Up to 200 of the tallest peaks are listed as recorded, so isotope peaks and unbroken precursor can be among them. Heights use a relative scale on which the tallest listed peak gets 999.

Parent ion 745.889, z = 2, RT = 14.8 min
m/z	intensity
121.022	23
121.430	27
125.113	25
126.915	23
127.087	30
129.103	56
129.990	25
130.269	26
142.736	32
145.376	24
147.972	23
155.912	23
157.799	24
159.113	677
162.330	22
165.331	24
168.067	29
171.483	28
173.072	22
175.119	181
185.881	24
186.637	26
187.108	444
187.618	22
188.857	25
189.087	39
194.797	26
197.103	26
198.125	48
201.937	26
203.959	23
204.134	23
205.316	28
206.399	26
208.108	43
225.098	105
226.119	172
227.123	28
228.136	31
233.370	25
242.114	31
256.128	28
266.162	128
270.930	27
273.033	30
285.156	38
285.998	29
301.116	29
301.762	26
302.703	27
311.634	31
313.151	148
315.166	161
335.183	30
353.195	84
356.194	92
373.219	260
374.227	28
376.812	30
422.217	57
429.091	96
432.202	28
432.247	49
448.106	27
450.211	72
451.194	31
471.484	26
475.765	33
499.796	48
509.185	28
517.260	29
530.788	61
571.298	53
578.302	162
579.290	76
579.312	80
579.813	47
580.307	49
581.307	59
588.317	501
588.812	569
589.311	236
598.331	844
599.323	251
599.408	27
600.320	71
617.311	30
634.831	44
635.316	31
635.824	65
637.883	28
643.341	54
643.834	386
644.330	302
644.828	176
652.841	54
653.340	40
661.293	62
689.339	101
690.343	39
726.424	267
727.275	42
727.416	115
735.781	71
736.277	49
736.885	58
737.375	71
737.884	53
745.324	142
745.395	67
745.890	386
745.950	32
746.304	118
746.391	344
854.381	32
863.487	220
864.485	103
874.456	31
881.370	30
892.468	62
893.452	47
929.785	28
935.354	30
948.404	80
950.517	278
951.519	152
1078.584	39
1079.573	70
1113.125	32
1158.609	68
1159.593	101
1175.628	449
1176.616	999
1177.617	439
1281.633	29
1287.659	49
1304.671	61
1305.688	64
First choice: SVQPQ[Deamidated]SHKPQPTR [99%]
Modifications: deamidation on Q5
Calculated monoisotopic mass: 1489.7637 Da
Matched intensity: 64%
Source protein: La-related protein 1 (LARP1, Q6PKG0)
Position in protein: 186-198
Ion assignments: 159.113 [a2], 175.119 [y1], 187.108 [b2], 197.103 [internal-SH-CO], 198.125 [internal-QP-CO], 225.098 [internal-SH], 226.119 [internal-QP], 227.123 [internal-QP M+1], 228.136 [internal-VQ], 266.162 [internal-HK], 315.166 [b3], 335.183 [internal-SHK-H2O], 353.195 [internal-SHK], 356.194 [y3-NH3], 373.219 [y3], 374.227 [y3 M+1], 432.247 [y7++], 451.194 [internal-PQ[Deamidated]SH], 475.765 [y8++], 579.290 [internal-PQ[Deamidated]SHK], 581.307 [y5-NH3], 588.812 [y10++], 589.311 [y10++ M+1], 598.331 [y5], 643.834 [y11-H2O++], 644.330 [y11-H2O++ M+1], 644.828 [y11-H2O++ M+2], 652.841 [y11++], 653.340 [y11++ M+1], 726.424 [y6], 736.885 [p-H2O++], 737.375 [p-NH3++], 745.890 [p++], 746.391 [p++ M+1], 863.487 [y7], 864.485 [y7 M+1], 893.452 [b8], 950.517 [y8], 951.519 [y8 M+1], 1158.609 [y10-H2O], 1159.593 [y10-NH3], 1176.616 [y10], 1177.617 [y10 M+1], 1287.659 [y11-NH3], 1304.671 [y11]

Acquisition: The sample was taken from Homo sapiens. Conditions of this sample: clinical group: histologically normal; time: adult; material: esophagus; extract: basic reversed-phase peptide fractionation; method: basic reversed-phase fractionation, LTQ Orbitrap Elite; fraction: 10. Protein cleavage by trypsin. Peptide fragmentation: HCD.